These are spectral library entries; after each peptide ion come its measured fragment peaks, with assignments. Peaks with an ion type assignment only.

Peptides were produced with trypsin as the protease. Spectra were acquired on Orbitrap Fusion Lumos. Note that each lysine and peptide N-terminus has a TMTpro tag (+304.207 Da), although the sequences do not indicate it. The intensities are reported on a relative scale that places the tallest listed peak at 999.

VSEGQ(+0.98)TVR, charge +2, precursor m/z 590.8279
175.119 826 y1
257.161 131 y2-NH3
274.187 176 y2
288.119 65 GQ(+0.98)T internal
305.213 170 tag ion
357.224 45 y3-H2O
358.210 150 y3-NH3
375.234 673 y3
376.287 260 a1
403.147 89 SEGQ(+0.98) internal
404.282 622 b1
491.314 240 b2
544.273 66 y5-NH3
561.298 999 y5
581.822 351 prec-H2O^2
602.347 81 b3-H2O
620.356 428 b3
672.330 44 y6-H2O
677.379 305 b4
690.341 160 y6
760.345 111 y7-NH3
777.371 580 y7
806.421 811 b5
879.474 108 a6
889.457 327 b6-H2O
907.467 603 b6
Match probability: 0.99

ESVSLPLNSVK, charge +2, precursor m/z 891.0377
305.214 203 tag ion
434.256 425 b1
451.320 769 y1
521.289 233 b2
550.385 177 y2
620.357 328 b3
637.416 227 y3
689.380 273 b4-H2O
707.386 696 b4
751.461 207 y4
802.459 400 b5-H2O
820.472 690 b5
961.601 999 y6
1260.766 146 y9
Match probability: 0.99

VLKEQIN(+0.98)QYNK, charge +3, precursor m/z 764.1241
305.214 595 tag ion
376.289 181 a1
404.282 636 b1
451.318 407 y1
517.366 288 b2
565.363 358 y2
603.888 883 b5^2
660.431 539 b6^2
717.943 999 b7^2
728.425 450 y3
839.461 223 y4-NH3
856.485 942 y4
971.512 817 y5
Match probability: 0.99